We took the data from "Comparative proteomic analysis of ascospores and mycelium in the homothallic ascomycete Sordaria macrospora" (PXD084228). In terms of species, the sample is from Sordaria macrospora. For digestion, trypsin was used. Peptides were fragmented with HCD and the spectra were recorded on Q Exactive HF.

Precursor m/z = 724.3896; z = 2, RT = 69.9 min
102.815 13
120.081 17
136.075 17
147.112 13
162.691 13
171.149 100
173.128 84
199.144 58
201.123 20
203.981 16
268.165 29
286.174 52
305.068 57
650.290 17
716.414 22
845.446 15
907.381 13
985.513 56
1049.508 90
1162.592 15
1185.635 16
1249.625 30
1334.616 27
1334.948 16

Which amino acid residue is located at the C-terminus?
K = lysine.

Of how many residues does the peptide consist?
The peptide is 13 residues long.

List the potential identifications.
  VVSIGM[Oxidation]EVDELLK (99%)

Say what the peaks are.
y1	147.11
y6	716.41
y7	845.45
y9	1049.51
y10	1162.59
y11	1249.63
b2	199.14
b3	286.17
y9-CH4SO	985.51
y11-CH4SO	1185.64
b3-H2O	268.17
a2	171.15
internal SI-CO	173.13
internal SI	201.12

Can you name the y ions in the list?
y1, y6, y7, y9, y10 and y11.

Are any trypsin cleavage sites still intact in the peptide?
The peptide contains none.

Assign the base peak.
m/z 171.149 is identified as a2, representing the first 2 residues (VV), charge 1+, minus CO.